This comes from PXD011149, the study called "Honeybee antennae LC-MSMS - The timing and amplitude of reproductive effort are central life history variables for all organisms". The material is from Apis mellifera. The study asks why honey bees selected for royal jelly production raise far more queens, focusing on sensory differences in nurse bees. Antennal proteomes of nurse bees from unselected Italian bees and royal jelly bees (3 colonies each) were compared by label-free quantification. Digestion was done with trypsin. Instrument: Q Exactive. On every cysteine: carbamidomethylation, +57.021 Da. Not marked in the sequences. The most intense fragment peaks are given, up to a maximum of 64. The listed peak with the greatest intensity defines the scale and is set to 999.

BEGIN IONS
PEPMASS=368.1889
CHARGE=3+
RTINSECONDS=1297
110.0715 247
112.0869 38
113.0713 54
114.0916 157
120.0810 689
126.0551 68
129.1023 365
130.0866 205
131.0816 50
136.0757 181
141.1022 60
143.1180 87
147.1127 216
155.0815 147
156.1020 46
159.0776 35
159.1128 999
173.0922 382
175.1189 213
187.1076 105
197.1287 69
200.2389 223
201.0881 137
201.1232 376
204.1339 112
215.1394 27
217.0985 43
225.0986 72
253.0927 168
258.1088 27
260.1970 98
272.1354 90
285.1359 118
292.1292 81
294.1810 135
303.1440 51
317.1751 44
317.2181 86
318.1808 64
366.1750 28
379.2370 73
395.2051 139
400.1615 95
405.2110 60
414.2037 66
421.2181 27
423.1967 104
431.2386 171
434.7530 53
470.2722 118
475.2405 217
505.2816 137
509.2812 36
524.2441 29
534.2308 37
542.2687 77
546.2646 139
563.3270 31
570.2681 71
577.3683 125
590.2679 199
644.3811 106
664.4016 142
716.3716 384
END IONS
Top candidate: SVAEGIDHFK
Posterior probability: 99%
Lower-ranked matches: n/a
Theoretical neutral mass: 1101.5455 Da
Precursor error: -0.5 ppm
Bonds covered: 6 of 9
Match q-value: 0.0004
Organism: Apis mellifera
Stretches of unproven order: S1-V2, A3-E4, G5-I6
Assignments: 159.1128 -> a_2 | 120.0810 -> imm(F) | 716.3716 -> y_6 | 129.1023 -> y_1-H2O | 110.0715 -> imm(H) | 147.1127 -> y_1 | 130.0866 -> y_1-NH3 | 431.2386 -> y_3 | 546.2646 -> y_4 | 294.1810 -> y_2 | 187.1076 -> b_2 | 423.1967 -> internal GIDH | 400.1615 -> internal DHF | 414.2037 -> y_7-H2O++ | 366.1750 -> internal IDH | 258.1088 -> internal AEG